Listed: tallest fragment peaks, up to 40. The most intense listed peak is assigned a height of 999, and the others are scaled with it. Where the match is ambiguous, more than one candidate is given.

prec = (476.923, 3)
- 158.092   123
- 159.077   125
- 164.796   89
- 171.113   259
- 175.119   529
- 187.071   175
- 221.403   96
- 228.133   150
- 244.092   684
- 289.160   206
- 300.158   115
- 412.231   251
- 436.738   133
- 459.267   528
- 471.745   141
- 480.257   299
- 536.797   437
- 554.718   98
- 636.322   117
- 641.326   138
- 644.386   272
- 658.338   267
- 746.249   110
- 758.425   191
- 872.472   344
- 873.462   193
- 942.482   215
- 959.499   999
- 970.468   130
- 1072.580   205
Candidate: IGGELSNNK[Carbamidomethyl]GINR
Estimated probability: 75%
Precursor neutral mass: 1427.747 Da
Peak labels:
- y8, 959.499
- internal GGE, 244.092
- y1, 175.119
- y4, 459.267
- y9++, 536.797
- y7, 872.472
- y8++, 480.257
- y5, 644.386
- y12++, 658.338
- b2, 171.113
- y8-NH3, 942.482
- y2, 289.160
- y9, 1072.580
- y6, 758.425
- internal GE, 187.071
- b3, 228.133
- y8-NH3++, 471.745
- y7++, 436.738
- internal GE-CO, 159.077
- y1-NH3, 158.092

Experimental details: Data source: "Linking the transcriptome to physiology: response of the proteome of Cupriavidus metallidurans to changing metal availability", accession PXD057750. Taxonomy: Cupriavidus metallidurans CH34. Proteins were subjected to digestion with trypsin. Fragmentation by HCD; spectra measured on Orbitrap Exploris 480.